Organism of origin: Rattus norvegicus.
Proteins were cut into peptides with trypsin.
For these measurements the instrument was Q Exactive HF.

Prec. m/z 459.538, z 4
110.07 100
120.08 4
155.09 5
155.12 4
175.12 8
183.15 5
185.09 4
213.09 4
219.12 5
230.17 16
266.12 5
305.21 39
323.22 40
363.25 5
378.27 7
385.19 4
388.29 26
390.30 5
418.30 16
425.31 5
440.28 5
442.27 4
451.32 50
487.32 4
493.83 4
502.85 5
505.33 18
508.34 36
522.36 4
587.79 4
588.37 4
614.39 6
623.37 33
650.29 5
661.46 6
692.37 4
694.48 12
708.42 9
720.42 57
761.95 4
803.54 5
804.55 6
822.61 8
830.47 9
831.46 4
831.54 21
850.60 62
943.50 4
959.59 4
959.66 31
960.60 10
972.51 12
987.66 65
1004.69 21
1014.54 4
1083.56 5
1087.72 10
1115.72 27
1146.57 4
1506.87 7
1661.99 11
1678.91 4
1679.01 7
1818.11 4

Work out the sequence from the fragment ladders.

The uncharged mass of the precursor at m/z 459.538 (4+) is 1834.123 Da.

The y-ion series, read from the C-terminus, with a start of 19.018 (water plus a proton):
y1 451.32: +432.30 = K(+304.21)
y2 508.34: +57.02 = G
y3 623.37: +115.03 = D
y4 720.42: +97.05 = P
How far from the last y ion to MH+? 1114.71 = unidentified residues

b series, N-terminal residue first, counted from a proton (1.007):
b1 418.30: +417.29 = L/I with the terminal +304.21
b2 850.60: +432.30 = K(+304.21)
b3 987.66: +137.06 = H
b4 1115.72: +128.06 = Q

Match = [TMTpro]-LK[TMTpro]HQPDGK[TMTpro], mass (calc.) = 1834.125 Da. The steps do not tell L from I, so the letters chosen there are not shown by the ladders.

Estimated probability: 99%
Assignments: 110.07 (H immonium); 185.09 (int(PD-CO)); 213.09 (int(PD)); 266.12 (int(HQ)); 305.21 (intact tag); 390.30 (a(1)); 418.30 (b(1)); 451.32 (y(1)); 508.34 (y(2)); 623.37 (y(3)); 720.42 (y(4)); 822.61 (a(2)); 830.47 (y(5)-H2O); 831.46 (y(5)-NH3); 850.60 (b(2)); 959.66 (a(3)); 987.66 (b(3)); 1087.72 (a(4)); 1115.72 (b(4))